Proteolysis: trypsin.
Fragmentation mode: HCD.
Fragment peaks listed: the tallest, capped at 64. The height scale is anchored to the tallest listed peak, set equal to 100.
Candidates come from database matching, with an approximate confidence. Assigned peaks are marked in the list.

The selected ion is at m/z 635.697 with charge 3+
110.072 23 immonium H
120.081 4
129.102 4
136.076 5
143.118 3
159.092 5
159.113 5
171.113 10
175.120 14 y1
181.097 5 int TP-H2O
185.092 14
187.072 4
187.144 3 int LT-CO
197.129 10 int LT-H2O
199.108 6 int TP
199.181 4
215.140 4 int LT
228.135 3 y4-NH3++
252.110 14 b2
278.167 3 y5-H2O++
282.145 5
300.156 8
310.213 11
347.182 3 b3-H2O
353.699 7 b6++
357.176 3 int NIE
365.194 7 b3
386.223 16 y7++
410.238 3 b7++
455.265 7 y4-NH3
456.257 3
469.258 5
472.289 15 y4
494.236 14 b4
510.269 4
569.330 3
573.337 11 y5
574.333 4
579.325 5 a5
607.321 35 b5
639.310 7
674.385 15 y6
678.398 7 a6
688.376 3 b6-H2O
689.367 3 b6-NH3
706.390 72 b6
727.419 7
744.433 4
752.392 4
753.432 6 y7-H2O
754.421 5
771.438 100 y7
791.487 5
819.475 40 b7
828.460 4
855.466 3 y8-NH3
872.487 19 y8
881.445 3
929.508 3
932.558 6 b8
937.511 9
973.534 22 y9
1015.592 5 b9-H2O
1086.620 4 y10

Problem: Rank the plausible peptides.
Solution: HNIELVLLTTPTTPTVR
Confidence: secure
Further peaks fit a co-eluting peptide: VAETPQEAAEEIETYAR (3+, m/z 636.30): 171.113 (b2) | 300.156 (b3) | 510.269 (y4) | 639.310 (y5) | 752.392 (y6) | 881.445 (y7)